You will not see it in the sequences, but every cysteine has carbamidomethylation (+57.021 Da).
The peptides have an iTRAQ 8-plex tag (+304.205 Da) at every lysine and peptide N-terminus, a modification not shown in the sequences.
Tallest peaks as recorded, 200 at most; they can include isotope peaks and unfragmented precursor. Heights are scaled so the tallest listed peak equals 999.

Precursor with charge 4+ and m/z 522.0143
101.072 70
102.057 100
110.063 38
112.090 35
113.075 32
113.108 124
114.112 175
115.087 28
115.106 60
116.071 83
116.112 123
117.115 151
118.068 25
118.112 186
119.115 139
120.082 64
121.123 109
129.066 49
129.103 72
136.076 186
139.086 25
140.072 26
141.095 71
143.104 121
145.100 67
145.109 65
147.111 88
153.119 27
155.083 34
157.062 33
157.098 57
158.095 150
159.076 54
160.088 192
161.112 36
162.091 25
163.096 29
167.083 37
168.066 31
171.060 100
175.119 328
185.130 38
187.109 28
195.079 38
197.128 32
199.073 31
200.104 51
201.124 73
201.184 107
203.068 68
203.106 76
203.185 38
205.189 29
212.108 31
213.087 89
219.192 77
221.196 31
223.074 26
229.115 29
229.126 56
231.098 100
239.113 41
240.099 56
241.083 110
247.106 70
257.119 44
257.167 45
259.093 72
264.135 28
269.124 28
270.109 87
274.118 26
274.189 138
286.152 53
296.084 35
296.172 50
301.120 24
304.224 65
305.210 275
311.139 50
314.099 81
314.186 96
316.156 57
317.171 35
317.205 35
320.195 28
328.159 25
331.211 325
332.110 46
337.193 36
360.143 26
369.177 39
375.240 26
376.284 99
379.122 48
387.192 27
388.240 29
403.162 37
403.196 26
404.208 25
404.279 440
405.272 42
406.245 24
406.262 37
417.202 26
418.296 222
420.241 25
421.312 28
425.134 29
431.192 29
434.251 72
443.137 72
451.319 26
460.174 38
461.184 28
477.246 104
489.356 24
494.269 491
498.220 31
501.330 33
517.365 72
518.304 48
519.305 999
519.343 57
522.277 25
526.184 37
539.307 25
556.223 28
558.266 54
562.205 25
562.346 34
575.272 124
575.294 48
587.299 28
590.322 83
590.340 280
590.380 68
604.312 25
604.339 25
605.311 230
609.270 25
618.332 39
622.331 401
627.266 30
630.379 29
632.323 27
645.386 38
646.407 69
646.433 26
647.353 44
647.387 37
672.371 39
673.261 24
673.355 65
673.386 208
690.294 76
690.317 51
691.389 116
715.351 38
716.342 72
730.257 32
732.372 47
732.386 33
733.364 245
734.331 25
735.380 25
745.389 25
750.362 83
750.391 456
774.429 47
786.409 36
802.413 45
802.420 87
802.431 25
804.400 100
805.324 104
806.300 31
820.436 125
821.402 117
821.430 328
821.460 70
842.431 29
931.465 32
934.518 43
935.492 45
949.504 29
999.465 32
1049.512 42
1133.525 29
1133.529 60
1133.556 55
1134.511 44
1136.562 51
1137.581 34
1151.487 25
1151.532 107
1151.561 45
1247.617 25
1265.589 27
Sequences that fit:
1. VDATEESDLAQQYGVR - near certain, 99%
Theoretical neutral mass: 2084.0329 Da
Precursor mass error: -2.3 ppm
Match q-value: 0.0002
Source protein: Protein disulfide-isomerase (P4hb, P09103)
Residues: 84-99
Protein's organism: Mus musculus
Precursor neutral mass: 2084.028 Da
Order not shown by the fragments: S7-D8
Explained peaks:
101.072	imm(Q)
113.108	tag reporter
114.112	tag reporter
115.106	tag reporter
116.112	tag reporter
117.115	tag reporter
118.112	tag reporter
119.115	tag reporter
129.103	GV-CO internal
136.076	imm(Y)
157.098	GV internal
158.095	y1-NH3
175.119	y1
185.130	LA internal
200.104	AQ internal
213.087	TE-H2O internal
231.098	TE internal
241.083	EE-H2O internal
259.093	EE internal
274.189	y2
305.210	tag ion
314.099	ESD-H2O internal
314.186	y3-NH3
328.159	AQQ internal
331.211	y3
332.110	ESD internal
376.284	a1
404.279	b1
477.246	y4-NH3
494.269	y4
519.305	b2
562.346	a3
590.340	b3
605.311	y5-NH3
622.331	y5
673.386	b4-H2O
691.389	b4
733.364	y6-NH3
750.391	y6
802.420	b5-H2O
804.400	y7-NH3
820.436	b5
821.430	y7
931.465	b6-H2O
934.518	y8
1133.529	b8-H2O
1136.562	y10
1151.532	b8
1247.617	y11-H2O
1265.589	y11

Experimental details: Organism(s): Mus musculus. Sample details: material: cultured fibroblast cells; time: 24 h treatment; medium: DMEM with 10% fetal bovine serum; mixed in run: normal NIH-3T3 and Ras-transformed NIH-3T3 cells treated with vehicle (DMSO), geldanamycin, PU-H71 or pochoxime A. Digested with trypsin. Acquired on TripleTOF 5600.